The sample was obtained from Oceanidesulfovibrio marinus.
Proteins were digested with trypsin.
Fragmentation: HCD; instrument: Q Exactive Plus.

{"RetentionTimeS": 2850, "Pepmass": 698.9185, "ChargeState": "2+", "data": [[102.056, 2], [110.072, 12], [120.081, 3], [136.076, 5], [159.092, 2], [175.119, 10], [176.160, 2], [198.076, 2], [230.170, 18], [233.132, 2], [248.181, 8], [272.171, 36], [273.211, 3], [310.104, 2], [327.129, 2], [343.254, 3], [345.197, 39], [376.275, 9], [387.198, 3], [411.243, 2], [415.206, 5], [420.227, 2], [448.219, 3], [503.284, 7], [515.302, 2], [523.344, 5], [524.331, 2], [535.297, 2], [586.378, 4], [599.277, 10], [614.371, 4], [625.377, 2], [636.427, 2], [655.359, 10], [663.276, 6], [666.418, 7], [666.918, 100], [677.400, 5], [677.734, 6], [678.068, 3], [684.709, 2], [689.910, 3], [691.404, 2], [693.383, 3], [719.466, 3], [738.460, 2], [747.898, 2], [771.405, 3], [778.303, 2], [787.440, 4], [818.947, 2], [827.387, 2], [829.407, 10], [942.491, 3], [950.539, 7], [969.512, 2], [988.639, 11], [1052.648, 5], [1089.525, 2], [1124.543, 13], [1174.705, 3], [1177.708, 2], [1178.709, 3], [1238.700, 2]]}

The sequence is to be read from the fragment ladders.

The uncharged mass of the precursor at m/z 698.9185 (2+) is 1395.822 Da.

The y-ion series, read from the C-terminus, with a start of 19.018 (water plus a proton):
y1 376.275: +357.257 = K(+229.16)
y2 523.344: +147.069 = F
y3 636.427: +113.083 = L/I
From the last y ion to the whole peptide (MH+): 760.40 = a stretch of undetermined residues

The b ions, taken from the N-terminus, build up from a proton (1.007):
b1 345.197: +344.190 = perhaps D, after taking off the terminal +229.16
b3 515.302: +170.105 = tentatively A + V, or G + L/I, order unknown
b4 614.371: +99.069 = V

Joining the ladders at b 614.371 and y 636.427: 147.04 = M(+15.99)

Partial sequence: [gap 344.190][gap 170.105]VM[Oxidation]LFK[TMT6plex]. Any L could be I.

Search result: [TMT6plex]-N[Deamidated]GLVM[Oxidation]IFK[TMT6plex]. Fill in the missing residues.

344.190 Da is [TMT6plex]-N[Deamidated], whose residues add up to 344.190.
170.105 Da is GL, whose residues add up to 170.106.
Whole peptide: calculated 1395.820 Da, measured 1395.822.

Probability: 99%
Fragment assignments: imm F = 120.081; cleaved tag = 230.170; b1 = 345.197; y1 = 376.275; b3 = 515.302; y2 = 523.344; a4 = 586.378; b4 = 614.371; y3 = 636.427; prec-CH4SO^2+ = 666.918; prec-H2O^2+ = 689.910; y4-CH4SO = 719.466; y7-CH4SO = 988.639